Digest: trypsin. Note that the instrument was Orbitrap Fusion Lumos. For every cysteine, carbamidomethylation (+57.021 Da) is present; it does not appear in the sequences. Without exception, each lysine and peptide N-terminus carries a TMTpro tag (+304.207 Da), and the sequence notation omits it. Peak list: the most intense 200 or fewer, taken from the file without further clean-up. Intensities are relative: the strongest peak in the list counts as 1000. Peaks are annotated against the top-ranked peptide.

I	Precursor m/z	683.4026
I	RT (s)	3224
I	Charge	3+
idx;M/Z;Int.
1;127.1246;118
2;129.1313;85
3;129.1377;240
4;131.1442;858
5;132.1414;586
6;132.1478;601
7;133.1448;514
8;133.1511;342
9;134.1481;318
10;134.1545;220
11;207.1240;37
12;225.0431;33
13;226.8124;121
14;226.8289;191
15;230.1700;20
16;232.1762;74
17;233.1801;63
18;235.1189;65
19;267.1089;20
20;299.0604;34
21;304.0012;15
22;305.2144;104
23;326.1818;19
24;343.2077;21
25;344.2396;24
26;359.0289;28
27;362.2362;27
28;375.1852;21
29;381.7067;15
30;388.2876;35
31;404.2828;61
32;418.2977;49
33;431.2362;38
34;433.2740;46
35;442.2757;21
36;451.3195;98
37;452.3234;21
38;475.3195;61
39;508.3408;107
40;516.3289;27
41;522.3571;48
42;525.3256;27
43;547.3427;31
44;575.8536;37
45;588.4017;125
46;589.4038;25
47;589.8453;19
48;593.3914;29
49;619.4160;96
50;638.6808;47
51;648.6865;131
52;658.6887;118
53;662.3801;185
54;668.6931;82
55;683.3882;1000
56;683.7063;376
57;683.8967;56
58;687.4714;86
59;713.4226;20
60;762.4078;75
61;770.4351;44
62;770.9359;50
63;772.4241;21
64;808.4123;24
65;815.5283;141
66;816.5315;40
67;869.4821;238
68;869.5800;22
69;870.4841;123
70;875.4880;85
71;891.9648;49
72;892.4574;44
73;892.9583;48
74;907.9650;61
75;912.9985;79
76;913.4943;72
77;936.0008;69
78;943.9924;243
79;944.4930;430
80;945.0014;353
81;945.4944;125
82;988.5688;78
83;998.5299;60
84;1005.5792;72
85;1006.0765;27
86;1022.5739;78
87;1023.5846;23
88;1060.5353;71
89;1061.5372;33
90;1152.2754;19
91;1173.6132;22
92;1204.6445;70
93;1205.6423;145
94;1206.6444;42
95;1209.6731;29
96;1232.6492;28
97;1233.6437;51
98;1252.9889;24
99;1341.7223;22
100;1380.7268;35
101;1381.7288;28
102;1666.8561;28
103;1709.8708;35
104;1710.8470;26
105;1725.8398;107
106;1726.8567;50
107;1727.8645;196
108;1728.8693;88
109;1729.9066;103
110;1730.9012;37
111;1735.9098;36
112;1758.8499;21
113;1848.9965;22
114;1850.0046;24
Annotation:
y1 +K: 451.3195
y2 +G: 508.3408
y4 +FD: 770.4351
b1 +L: 418.2977
b2 +E: 547.3427
b5^2+ +NKG: 575.8536
b7^2+ +QF: 713.4226
b8^2+ +D: 770.9359
cleaved tag: 305.2144
reporter: 127.1246
reporter: 129.1313
reporter: 129.1377
reporter: 131.1442
reporter: 132.1414
reporter: 132.1478
reporter: 133.1448
reporter: 133.1511
reporter: 134.1481
reporter: 134.1545
y1 iso1: 452.3234
Suggested sequence: LENKGQFDGK (probable)
Chemical formula: C73[13C]21H153N17[15N]6O26
Error: -1.2 ppm
Backbone bonds with an ion: 7 of 9
Observed mass: 2047.186 Da
Residues the ladder does not order: N3-G5
Looks chimeric with: VALVQPHEPGATTVPAR (3+, m/z 683.06): y3 343.2077, y4 442.2757, b2 475.3195, b3 588.4017, b4 687.4714, b5 815.5283, y9 869.4821, y10 998.5299